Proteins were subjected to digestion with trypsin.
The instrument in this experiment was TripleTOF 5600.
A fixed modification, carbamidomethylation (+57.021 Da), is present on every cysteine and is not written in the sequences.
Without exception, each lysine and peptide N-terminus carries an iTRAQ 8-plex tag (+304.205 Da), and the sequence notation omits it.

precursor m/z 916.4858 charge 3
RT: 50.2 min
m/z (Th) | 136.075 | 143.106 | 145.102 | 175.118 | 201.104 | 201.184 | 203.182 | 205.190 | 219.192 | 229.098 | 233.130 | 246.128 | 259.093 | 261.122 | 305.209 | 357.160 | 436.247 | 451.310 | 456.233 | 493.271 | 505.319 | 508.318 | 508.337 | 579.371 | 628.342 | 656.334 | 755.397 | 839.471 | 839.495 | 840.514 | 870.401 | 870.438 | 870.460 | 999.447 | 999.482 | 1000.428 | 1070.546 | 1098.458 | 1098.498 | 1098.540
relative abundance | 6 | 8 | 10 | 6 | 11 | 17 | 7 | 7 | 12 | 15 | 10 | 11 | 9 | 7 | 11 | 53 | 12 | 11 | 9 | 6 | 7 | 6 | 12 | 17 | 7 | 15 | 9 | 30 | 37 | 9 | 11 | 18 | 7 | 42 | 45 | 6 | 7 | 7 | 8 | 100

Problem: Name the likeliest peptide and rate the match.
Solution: MGYVDEVPMQVLELPYAGK
ID confidence: 99%
Could also be: none

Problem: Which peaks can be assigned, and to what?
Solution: 1098.540 b7, 999.482 b6, 839.495 y5, 870.438 b5, 579.371 y3, 656.334 b3, 229.098 PM internal, 436.247 b1, 508.337 y2, 305.209 intact tag, 451.310 y1, 201.104 PM-28 internal, 755.397 b4, 261.122 PY internal, 1070.546 a7, 628.342 a3, 136.075 imm Y, 493.271 b2

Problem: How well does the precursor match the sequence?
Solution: Calc. m/z 916.4918, error -6.5 ppm.

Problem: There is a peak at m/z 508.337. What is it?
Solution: The ion y2 accounts for m/z 508.337: the last 2 residues (GK), charge 1+.